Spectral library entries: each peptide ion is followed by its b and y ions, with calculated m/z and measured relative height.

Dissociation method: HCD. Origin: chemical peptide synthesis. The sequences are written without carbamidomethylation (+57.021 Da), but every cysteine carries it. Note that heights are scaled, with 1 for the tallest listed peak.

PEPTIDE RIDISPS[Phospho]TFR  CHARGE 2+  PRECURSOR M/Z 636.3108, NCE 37
• 175.119  0.590 y1
• 270.192  0.070 b2
• 322.187  0.070 y2
• 385.219  1.000 b3
• 423.235  0.110 y3
• 498.303  0.200 b4
• 585.336  0.560 b5

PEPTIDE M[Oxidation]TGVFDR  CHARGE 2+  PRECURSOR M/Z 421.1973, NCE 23
• 175.119  0.130 y1
• 249.090  0.370 b2
• 268.645  0.020 y4(2+)
• 290.146  0.130 y2
• 306.112  0.050 b3
• 405.180  0.070 b4
• 437.214  0.770 y3
• 536.283  0.200 y4
• 593.304  1.000 y5
• 694.352  0.240 y6

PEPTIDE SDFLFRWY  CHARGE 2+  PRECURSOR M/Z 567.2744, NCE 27
• 182.081  0.220 y1
• 203.066  0.200 b2
• 350.135  0.380 b3
• 368.160  0.040 y2
• 463.219  0.060 b4
• 466.245  0.060 y6(2+)
• 524.262  0.180 y3
• 671.330  1.000 y4
• 766.388  0.130 b6
• 784.414  0.560 y5
• 931.482  0.430 y6
• 952.468  0.080 b7
• 1046.509  0.030 y7

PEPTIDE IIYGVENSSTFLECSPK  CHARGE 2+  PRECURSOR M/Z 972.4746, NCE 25
• 227.175  0.280 b2
• 244.166  0.090 y2
• 331.198  0.100 y3
• 390.239  0.070 b3
• 447.260  0.180 b4
• 491.228  0.130 y4
• 546.329  0.130 b5
• 620.271  0.200 y5
• 675.371  0.070 b6
• 699.814  0.030 y12(2+)
• 733.355  0.120 y6
• 749.348  0.030 y13(2+)
• 777.859  0.040 y14(2+)
• 789.414  0.040 b7
• 859.391  1.000 y15(2+)
• 876.446  0.050 b8
• 880.423  0.160 y7
• 915.933  0.060 y16(2+)
• 963.478  0.140 b9
• 981.471  0.150 y8
• 1064.526  0.020 b10
• 1068.503  0.290 y9
• 1155.535  0.290 y10
• 1211.594  0.020 b11
• 1269.578  0.450 y11
• 1324.678  0.020 b12
• 1398.621  0.730 y12
• 1453.721  0.020 b13
• 1497.689  0.130 y13
• 1554.710  0.310 y14
• 1717.774  0.230 y15

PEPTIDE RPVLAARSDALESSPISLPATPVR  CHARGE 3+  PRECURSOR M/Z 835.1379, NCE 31
• 175.119  0.428 y1
• 483.778  1.000 b9(2+)
• 640.378  0.857 y6
• 727.392  0.143 b14(2+)
• 840.494  0.286 y8
• 875.976  0.143 b17(2+)
• 932.518  0.143 b18(2+)
• 1050.631  0.428 y10
• 1174.153  0.571 y23(2+)
• 1224.695  0.286 y12
• 1537.858  0.286 y15

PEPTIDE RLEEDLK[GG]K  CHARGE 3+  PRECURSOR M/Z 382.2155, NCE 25
• 147.113  0.230 y1
• 200.121  0.020 b3(2+)
• 251.671  0.050 y3(2+)
• 264.642  0.030 b4(2+)
• 270.192  0.430 b2
• 309.184  0.020 y4(2+)
• 322.156  0.030 b5(2+)
• 389.251  0.380 y2
• 399.235  0.890 b3
• 502.335  0.150 y3
• 528.278  0.470 b4
• 617.362  0.140 y4
• 643.305  1.000 b5
• 746.404  0.040 y5
• 756.389  0.190 b6

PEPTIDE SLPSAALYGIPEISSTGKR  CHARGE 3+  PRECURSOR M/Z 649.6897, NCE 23
• 201.123  0.240 b2
• 487.767  0.240 y9(2+)
• 572.820  0.120 y11(2+)
• 654.351  0.200 y12(2+)
• 710.893  0.120 y13(2+)
• 746.412  0.160 y14(2+)
• 781.930  0.120 y15(2+)
• 825.446  0.120 y16(2+)
• 873.973  1.000 y17(2+)
• 974.527  0.160 y9

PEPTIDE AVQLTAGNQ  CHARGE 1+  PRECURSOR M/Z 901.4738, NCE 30
• 147.076  0.140 y1
• 171.113  0.150 b2
• 261.119  0.140 y2
• 299.171  1.000 b3
• 318.141  0.120 y3
• 389.178  0.170 y4
• 412.255  0.200 b4
• 490.226  0.190 y5
• 513.303  0.290 b5
• 584.340  0.060 b6
• 641.362  0.110 b7

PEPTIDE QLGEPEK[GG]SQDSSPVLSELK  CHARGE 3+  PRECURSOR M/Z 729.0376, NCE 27
• 147.113  0.060 y1
• 242.150  0.120 b2
• 260.197  0.100 y2
• 299.171  0.020 b3
• 389.239  0.030 y3
• 393.242  0.240 y7(2+)
• 428.214  0.060 b4
• 476.271  0.150 y4
• 556.273  0.070 b9(2+)
• 589.356  0.150 y5
• 601.817  0.010 y11(2+)
• 645.333  0.020 y12(2+)
• 654.309  0.060 b6
• 688.424  0.060 y6
• 766.402  0.110 y13(2+)
• 785.477  0.630 y7
• 872.509  0.160 y8
• 879.449  1.000 y15(2+)
• 896.447  0.070 b7
• 959.541  0.250 y9
• 963.458  0.030 b17(2+)
• 972.481  0.200 y17(2+)
• 1029.023  0.030 y18(2+)
• 1074.568  0.270 y10
• 1202.626  0.070 y11
• 1289.658  0.120 y12

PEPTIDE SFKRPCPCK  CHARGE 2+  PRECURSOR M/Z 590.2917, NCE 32
• 147.113  0.830 y1
• 235.108  0.110 b2
• 307.143  0.200 y2
• 404.196  1.000 y3
• 437.224  0.240 b7(2+)
• 473.241  0.450 y7(2+)
• 517.239  0.690 b8(2+)
• 519.304  0.570 b4
• 546.776  0.220 y8(2+)
• 564.227  0.130 y4
• 661.280  0.600 y5
• 776.387  0.480 b6
• 817.381  0.440 y6
• 945.476  0.510 y7
• 1033.471  0.140 b8